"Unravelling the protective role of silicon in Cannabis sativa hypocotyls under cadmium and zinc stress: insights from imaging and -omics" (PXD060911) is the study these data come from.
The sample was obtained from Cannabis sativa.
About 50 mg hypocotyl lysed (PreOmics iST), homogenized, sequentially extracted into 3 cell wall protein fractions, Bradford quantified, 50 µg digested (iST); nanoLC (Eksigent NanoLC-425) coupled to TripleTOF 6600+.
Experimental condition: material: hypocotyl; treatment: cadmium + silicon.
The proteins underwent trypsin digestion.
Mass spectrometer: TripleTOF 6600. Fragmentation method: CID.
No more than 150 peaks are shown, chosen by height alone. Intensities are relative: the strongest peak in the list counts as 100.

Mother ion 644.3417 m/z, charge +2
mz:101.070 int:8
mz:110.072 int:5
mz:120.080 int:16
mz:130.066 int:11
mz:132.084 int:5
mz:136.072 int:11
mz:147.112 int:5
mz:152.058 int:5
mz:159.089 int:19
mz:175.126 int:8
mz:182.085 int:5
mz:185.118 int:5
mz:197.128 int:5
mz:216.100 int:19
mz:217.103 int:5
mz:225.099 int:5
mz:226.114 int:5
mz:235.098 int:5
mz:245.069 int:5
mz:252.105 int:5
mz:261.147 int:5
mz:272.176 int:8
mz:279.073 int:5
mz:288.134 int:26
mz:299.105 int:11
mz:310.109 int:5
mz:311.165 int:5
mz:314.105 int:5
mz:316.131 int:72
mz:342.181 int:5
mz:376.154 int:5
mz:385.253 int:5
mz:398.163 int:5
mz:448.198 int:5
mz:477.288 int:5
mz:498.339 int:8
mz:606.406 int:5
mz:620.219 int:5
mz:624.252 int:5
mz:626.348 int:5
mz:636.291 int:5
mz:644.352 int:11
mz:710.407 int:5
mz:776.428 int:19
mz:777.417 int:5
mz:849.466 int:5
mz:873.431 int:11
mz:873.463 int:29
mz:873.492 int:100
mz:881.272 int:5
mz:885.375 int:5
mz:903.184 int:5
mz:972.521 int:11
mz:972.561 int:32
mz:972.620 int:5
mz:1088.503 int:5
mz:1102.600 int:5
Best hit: WEVPYDLLPR (0.99)
Elemental formula: C62H90N14O16 | Error: +2.3 ppm | Share of listed intensity explained: 48% | Residues the ladder does not order: W1-E2, Y5-D6, P9-R10
What each peak is:
159.089	W immonium
197.128	VP internal
272.176	y2
288.134	a2
316.131	b2
376.154	PYD internal
385.253	y3
498.339	y4
776.428	y6
873.492	y7
972.561	y8